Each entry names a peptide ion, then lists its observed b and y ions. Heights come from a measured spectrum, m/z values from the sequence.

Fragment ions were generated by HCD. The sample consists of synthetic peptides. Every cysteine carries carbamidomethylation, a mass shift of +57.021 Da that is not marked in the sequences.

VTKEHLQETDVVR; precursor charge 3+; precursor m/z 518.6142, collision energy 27
175.12 306 y1; 201.12 407 b2
274.19 76 y2; 354.71 76 b6^2
373.26 89 y3; 418.73 134 b7^2
423.72 103 y7^2; 480.26 261 y8^2
548.79 144 y9^2; 589.33 135 y5
591.29 262 b10^2; 595.32 125 b5
613.31 240 y10^2; 677.36 999 y11^2
718.37 270 y6; 727.88 795 y12^2
846.43 147 y7

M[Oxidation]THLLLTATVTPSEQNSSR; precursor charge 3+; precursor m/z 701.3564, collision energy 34
175.12 58 y1; 249.09 13 b2
262.15 23 y2; 349.18 24 y3
363.20 11 b6^2; 386.15 64 b3
413.73 41 b7^2; 449.25 16 b8^2
452.71 326 y8^2; 463.23 57 y4
499.23 107 b4; 499.77 38 b9^2
503.23 69 y9^2; 591.28 126 y5
599.83 39 b11^2; 612.32 179 b5
720.33 100 y6; 725.40 250 b6
807.36 261 y7; 826.45 101 b7
897.49 98 b8; 904.41 999 y8
998.53 79 b9; 1005.46 285 y9
1104.53 41 y10; 1198.65 11 b11

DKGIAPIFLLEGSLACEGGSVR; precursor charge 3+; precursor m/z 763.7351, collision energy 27
175.12 110 y1; 244.13 34 b2
274.19 49 y2; 291.67 10 b6^2
301.15 15 b3; 348.21 8 b7^2
361.22 70 y3; 382.67 104 y7^2
414.23 100 b4; 418.19 51 y8^2
418.24 98 y4; 421.74 111 b8^2
474.73 43 y9^2; 475.26 331 y5
478.28 245 b9^2; 485.27 205 b5
518.25 24 y10^2; 534.83 111 b10^2
546.76 30 y11^2; 582.32 17 b6
599.35 99 b11^2; 604.30 247 y6
611.28 35 y12^2; 627.86 68 b12^2
667.82 38 y13^2; 671.37 92 b13^2
695.41 152 b7; 724.36 8 y14^2
727.92 20 b14^2; 763.43 55 b15^2
764.34 799 y7; 835.37 999 y8
842.48 311 b8; 902.97 16 y17^2
907.97 4 b17^2; 938.49 14 y18^2
948.46 160 y9; 955.56 337 b9
964.99 4 b19^2; 1035.49 123 y10
1068.65 111 b10; 1092.51 332 y11
1197.69 49 b11; 1221.55 179 y12
1254.71 33 b12; 1334.64 52 y13
1341.74 60 b13; 1447.72 6 y14
1454.83 16 b14; 1525.86 17 b15
1594.79 4 y15

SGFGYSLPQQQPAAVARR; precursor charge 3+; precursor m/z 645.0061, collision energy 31
145.06 30 b2; 175.12 56 y1
292.13 62 b3; 349.15 87 b4
370.73 16 y7^2; 498.79 15 y9^2
512.21 18 b5; 562.82 18 y10^2
611.34 999 y11^2; 667.89 216 y12^2
711.40 748 y13^2; 740.45 40 y7
792.93 269 y14^2; 821.44 742 y15^2
894.98 48 y16^2; 923.49 25 y17^2

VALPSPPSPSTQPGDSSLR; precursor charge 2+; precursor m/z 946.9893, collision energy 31
171.11 67 b2; 175.12 14 y1
284.20 41 b3; 288.20 2 y2
375.24 6 y3; 381.25 6 b4
462.27 83 y4; 468.28 14 b5
565.33 8 b6; 572.78 17 y11^2
577.29 3 y5; 616.30 11 y12^2
634.32 3 y6; 664.83 29 y13^2
713.35 999 y14^2; 731.37 123 y7
749.42 11 b8; 756.87 29 y15^2
805.39 117 y16^2; 859.43 16 y8
861.94 44 y17^2; 960.47 13 y9
1047.51 7 y10; 1144.56 99 y11
1162.61 2 b12; 1231.59 27 y12
1328.64 78 y13; 1425.70 78 y14
1512.73 16 y15; 1609.78 24 y16

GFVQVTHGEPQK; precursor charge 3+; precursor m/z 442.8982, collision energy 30
147.11 261 y1; 205.10 361 b2
304.17 52 b3; 348.18 158 y6^2
372.22 283 y3; 398.70 170 y7^2
448.24 349 y8^2; 501.27 44 y4
512.26 476 y9^2; 558.29 221 y5
561.80 999 y10^2; 695.35 137 y6
796.39 243 y7; 895.46 204 y8

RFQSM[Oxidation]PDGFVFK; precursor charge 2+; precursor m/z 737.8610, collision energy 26
147.11 353 y1; 294.18 999 y2
393.25 181 y3; 468.21 55 b8^2
540.32 18 y4; 541.74 173 b9^2
591.27 152 b10^2; 597.34 572 y5
666.30 271 b5; 809.42 166 y7
878.38 547 b7; 935.40 160 b8
1082.47 422 b9; 1181.54 686 b10
1328.61 235 b11

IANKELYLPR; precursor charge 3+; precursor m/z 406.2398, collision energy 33
175.12 492 y1; 185.13 166 b2
272.17 904 y2; 299.17 49 b3
385.26 488 y3; 427.27 61 b4
459.77 346 y7^2; 516.80 204 y8^2
548.32 999 y4; 552.31 365 y9^2
556.31 225 b5; 661.40 914 y5
669.39 121 b6; 790.45 997 y6
832.46 67 b7; 918.54 152 y7

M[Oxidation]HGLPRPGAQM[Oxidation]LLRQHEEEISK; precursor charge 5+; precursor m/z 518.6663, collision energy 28
147.11 884 y1; 234.14 592 y2
285.10 650 b2; 347.23 212 y3
354.68 296 b6^2; 403.53 156 b11^3
467.24 262 b9^2; 476.27 405 y4
510.26 999 y12^3; 531.27 532 b10^2
573.64 154 b15^3; 578.29 178 y9^2
605.31 748 y5; 619.32 604 b16^3
627.99 276 y16^3; 634.83 399 y10^2
691.38 484 y11^2; 705.35 202 b18^3
712.37 819 y18^3; 734.36 335 y6
748.37 457 b19^3

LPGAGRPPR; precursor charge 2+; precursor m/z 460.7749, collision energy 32
175.12 106 y1; 211.14 33 b2
268.17 10 b3; 272.17 18 y2
327.20 12 y6^2; 339.20 10 b4
355.71 48 y7^2; 369.22 125 y3
373.72 10 b8^2; 396.22 181 b5
404.23 999 y8^2; 552.33 78 b6
582.35 24 y5; 653.38 15 y6
710.41 114 y7; 807.46 61 y8

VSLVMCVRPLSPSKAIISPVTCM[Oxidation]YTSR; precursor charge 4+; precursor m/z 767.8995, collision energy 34
175.12 289 y1; 187.11 999 b2
262.15 159 y2; 300.19 860 b3
363.20 285 y3; 399.26 244 b4
417.17 107 y6^2; 467.69 157 y7^2
526.26 467 y4; 565.75 477 y9^2
673.30 316 y5; 777.93 72 b14^2
799.43 53 b22^3; 813.45 131 b15^2
833.33 397 y6; 934.38 725 y7
945.50 165 b8; 961.50 59 y25^3
1033.44 149 y8; 1130.50 912 y9
1217.53 904 y10; 1242.67 108 b11
1330.61 482 y11; 1443.70 163 y12
1514.73 79 y13